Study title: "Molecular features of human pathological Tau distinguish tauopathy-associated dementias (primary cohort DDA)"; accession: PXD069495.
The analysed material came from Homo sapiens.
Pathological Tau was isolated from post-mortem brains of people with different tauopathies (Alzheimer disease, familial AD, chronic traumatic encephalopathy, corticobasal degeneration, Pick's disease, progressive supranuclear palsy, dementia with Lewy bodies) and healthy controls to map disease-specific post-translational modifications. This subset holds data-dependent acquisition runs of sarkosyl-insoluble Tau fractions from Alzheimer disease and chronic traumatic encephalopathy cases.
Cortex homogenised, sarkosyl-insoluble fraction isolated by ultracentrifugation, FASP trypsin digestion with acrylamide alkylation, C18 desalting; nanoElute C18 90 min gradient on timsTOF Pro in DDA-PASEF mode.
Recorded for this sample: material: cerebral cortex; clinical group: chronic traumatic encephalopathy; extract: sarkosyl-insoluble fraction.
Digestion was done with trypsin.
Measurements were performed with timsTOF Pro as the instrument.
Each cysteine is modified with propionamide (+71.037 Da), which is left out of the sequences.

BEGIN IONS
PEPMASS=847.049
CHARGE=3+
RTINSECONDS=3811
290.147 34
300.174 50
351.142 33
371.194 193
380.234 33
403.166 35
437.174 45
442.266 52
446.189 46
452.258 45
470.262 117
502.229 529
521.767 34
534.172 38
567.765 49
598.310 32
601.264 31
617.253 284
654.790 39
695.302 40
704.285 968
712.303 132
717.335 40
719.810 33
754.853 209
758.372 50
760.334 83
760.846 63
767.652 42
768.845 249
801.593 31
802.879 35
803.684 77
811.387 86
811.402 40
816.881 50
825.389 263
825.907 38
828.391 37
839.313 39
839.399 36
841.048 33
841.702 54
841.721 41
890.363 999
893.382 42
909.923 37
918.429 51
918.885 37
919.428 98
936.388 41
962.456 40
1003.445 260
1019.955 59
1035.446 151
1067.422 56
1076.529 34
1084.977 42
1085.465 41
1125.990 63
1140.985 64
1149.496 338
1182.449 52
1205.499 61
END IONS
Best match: LQEVPHEGPM[Oxidation]CDLLWSDPDDR
Chance of being right: 99%
Molecular formula: C108H163N29O38S2
Intensity explained: 74%
Peak annotations: y2 = 290.147; int(LW) = 300.174; b3 = 371.194; int(CDL) = 403.166; y7-NH3 2+ = 437.174; a4 = 442.266; b4 = 470.262; y4 = 502.229; int(PM[Oxidation]CD) = 534.172; b10 2+ = 567.765; y5 = 617.253; b11 2+ = 654.790; y6 = 704.285; b12 2+ = 712.303; b13-NH3 2+ = 760.334; b13 2+ = 768.845; b14-NH3 2+ = 816.881; b14 2+ = 825.389; prec-H2O 3+ = 841.048; y7 = 890.363; b15-NH3 2+ = 909.923; b15 2+ = 918.429; y8 = 1003.445; y17 2+ = 1035.446; y18 2+ = 1084.977; y19-NH3 2+ = 1140.985; y19 2+ = 1149.496